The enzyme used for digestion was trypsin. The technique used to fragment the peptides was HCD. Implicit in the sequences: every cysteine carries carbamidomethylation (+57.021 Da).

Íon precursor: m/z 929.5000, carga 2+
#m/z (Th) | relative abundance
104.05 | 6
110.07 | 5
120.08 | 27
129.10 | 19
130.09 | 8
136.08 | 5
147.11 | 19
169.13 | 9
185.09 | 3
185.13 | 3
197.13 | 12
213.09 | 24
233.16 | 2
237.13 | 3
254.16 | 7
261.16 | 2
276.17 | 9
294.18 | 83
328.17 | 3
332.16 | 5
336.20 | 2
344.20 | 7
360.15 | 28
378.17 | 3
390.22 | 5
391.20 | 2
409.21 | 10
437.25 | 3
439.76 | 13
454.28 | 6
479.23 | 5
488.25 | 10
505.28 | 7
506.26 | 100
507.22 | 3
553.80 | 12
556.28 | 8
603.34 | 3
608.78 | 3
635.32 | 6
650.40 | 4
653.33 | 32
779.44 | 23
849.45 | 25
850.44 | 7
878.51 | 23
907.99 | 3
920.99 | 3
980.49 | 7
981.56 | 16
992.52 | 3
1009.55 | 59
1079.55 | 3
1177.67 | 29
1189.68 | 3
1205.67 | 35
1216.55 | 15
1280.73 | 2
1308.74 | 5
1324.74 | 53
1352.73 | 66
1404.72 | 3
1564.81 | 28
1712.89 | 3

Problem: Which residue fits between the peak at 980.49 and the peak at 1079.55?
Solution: The peaks are 99.06 apart, matching valine (V) with residue mass 99.07.

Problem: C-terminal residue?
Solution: Lysine (K).

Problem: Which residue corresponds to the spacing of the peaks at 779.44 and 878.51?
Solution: The difference is 99.07, which corresponds to valine (V), residue mass 99.07.

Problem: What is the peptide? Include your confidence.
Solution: {"PRVTPVEVMPVFPDFK": 0.99}

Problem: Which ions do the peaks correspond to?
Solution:
104.05 imm(M)
120.08 imm(F)
129.10 y1-H2O
130.09 y1-NH3
147.11 y1
169.13 PV-CO internal
185.09 PD-CO internal
197.13 PV internal
213.09 PD internal
237.13 b2-NH3
254.16 b2
276.17 y2-H2O
294.18 y2
328.17 VMP internal
336.20 b3-NH3
344.20 PVF internal
360.15 FPD internal
391.20 y3-H2O
409.21 y3
437.25 b4-NH3
439.76 b8++
454.28 b4
488.25 y4-H2O
505.28 b9++
506.26 y4
507.22 FPDF internal
553.80 b10++
556.28 PVEVM internal
603.34 b11++
635.32 y5-H2O
650.40 b6
653.33 y5
779.44 b7
849.45 y7
878.51 b8
980.49 y8
981.56 a9
992.52 b9-NH3
1009.55 b9
1079.55 y9
1177.67 a11
1205.67 b11
1324.74 a12
1352.73 b12
1404.72 y12
1564.81 b14

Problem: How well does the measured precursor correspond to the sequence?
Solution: The expected m/z is 929.5002, making the error -0.2 ppm.

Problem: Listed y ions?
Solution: y1, y2, y3, y4, y5, y7, y8, y9 and y12.

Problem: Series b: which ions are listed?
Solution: b2, b4, b6, b7, b8, b9, b10, b11, b12 and b14.